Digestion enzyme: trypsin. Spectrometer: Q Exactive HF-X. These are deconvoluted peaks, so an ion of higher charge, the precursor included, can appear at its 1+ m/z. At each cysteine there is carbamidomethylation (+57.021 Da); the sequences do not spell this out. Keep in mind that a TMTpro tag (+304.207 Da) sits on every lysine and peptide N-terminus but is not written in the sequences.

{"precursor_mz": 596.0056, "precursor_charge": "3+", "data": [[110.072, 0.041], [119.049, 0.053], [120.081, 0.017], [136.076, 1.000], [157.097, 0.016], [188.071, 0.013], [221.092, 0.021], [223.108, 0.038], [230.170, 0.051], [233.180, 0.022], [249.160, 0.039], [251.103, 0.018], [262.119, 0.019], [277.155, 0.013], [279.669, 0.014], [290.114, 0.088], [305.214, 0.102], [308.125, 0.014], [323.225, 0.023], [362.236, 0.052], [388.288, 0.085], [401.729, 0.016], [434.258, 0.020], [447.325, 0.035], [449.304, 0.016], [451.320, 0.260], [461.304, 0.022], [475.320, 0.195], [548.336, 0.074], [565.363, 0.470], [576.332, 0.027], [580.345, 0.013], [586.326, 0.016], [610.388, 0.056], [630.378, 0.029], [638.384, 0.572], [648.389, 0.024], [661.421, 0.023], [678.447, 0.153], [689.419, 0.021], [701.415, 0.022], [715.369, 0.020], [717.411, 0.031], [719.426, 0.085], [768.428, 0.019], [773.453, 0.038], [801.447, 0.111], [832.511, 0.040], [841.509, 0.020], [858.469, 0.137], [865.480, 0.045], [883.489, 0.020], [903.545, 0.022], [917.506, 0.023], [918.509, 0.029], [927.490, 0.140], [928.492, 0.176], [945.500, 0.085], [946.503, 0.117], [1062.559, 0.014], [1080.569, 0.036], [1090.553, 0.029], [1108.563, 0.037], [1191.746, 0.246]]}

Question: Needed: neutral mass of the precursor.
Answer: Subtract 1.00728 from the m/z and multiply the result by 3: 1784.995 Da.

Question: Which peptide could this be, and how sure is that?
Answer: {"GLYYGSYLNK": "high, 99%"}

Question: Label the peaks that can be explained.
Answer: 136.076 Imm-Y, 221.092 internal YG, 223.108 internal SY-CO, 249.160 internal LY-CO, 251.103 internal SY, 277.155 internal LY, 290.114 internal YGS-H2O, 305.214 whole tag, 308.125 internal YGS, 362.236 b(1), 447.325 a(2), 451.320 y(1), 475.320 b(2), 548.336 y(2)-NH3, 565.363 y(2), 610.388 a(3), 638.384 b(3), 661.421 y(3)-NH3, 678.447 y(3), 773.453 a(4), 801.447 b(4), 841.509 y(4), 858.469 b(5), 917.506 a(6), 927.490 b(6)-H2O, 945.500 b(6), 1080.569 a(7), 1090.553 b(7)-H2O, 1108.563 b(7)